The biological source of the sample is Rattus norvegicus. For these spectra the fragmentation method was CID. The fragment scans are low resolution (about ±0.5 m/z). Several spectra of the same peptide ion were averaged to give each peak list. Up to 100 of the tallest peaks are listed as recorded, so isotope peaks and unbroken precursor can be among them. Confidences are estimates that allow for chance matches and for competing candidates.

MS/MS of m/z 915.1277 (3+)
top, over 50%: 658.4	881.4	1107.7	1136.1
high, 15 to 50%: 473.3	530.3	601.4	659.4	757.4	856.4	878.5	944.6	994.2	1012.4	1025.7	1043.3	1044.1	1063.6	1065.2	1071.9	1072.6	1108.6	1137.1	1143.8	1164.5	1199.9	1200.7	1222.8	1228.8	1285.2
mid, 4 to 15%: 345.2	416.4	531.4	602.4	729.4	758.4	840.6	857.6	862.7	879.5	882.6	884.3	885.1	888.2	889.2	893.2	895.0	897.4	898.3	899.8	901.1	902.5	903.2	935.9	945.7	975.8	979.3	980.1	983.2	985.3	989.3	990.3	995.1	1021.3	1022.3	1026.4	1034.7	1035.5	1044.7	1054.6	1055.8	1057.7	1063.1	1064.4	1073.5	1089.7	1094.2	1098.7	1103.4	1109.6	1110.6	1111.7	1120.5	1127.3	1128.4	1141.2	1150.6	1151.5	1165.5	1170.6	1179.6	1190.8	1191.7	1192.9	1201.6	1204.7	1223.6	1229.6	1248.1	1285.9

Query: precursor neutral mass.
In daltons, 2742.361, from (m/z − 1.00728) × 3.

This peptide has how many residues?
Length: 27 residues.

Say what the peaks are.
{"345.2": "y3 +GLR", "416.4": "y4 +A", "473.3": "y5 +G", "530.3": "y6 +G", "601.4": "y7 +A", "658.4": "y8 +G", "757.4": "y9 +V", "856.4": "y10 +V", "983.2": "y20^2+", "1222.8": "y24^2+", "895.0": "b16^2+", "944.6": "b17^2+ +V", "994.2": "b18^2+ +V", "1043.3": "b19^2+ +V", "1071.9": "b20^2+ +G", "1107.7": "b21^2+ +A", "1136.1": "b22^2+ +G", "1164.5": "b23^2+ +G", "1228.8": "b25^2+ +AG", "1285.2": "b26^2+ +L", "1034.7": "b19-H2O^2+", "1098.7": "b21-H2O^2+", "531.4": "y6 13C", "602.4": "y7 13C", "659.4": "y8 13C", "758.4": "y9 13C", "857.6": "y10 13C"}

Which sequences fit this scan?
DAISTQYPVVDHEFDAVVVGAGGAGLR, 0.99

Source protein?
Succinate dehydrogenase [ubiquinone] flavoprotein subunit, mitochondrial (Sdha, Q920L2), residues 41 to 67.

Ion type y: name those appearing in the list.
y3, y4, y5, y6, y7, y8, y9, y10, y20 and y24.

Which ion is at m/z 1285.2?
The peak at m/z 1285.2 is the ion b26^2+, which here means the first 26 residues (DAISTQYPVVDHEFDAVVVGAGGAGL), charge 2+.

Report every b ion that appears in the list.
b16, b17, b18, b19, b20, b21, b22, b23, b25 and b26.